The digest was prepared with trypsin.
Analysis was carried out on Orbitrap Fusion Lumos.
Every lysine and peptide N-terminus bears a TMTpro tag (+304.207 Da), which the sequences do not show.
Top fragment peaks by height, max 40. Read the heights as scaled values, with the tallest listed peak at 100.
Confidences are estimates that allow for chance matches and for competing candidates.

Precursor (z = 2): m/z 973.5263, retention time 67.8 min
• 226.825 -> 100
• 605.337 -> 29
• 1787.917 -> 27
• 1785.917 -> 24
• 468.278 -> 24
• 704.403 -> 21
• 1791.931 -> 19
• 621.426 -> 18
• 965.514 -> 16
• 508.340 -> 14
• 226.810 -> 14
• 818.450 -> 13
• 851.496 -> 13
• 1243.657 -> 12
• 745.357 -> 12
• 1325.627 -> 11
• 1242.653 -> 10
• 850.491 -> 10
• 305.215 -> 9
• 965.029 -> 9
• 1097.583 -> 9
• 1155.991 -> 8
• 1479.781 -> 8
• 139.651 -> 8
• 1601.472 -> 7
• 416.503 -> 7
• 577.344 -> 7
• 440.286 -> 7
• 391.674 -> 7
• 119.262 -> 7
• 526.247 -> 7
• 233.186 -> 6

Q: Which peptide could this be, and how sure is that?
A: YHVNFMGGDLGK
Assignment confidence: 0.99
Could also be: none close

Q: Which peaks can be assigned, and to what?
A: whole tag 305.215, a1 440.286, b1 468.278, y2 508.340, a2 577.344, b2 605.337, y3 621.426, b3 704.403, b4 818.450, y6 850.491, p-NH3^2 965.029, b5 965.514, y9 1242.653, y9 iso1 1243.657, b9 1325.627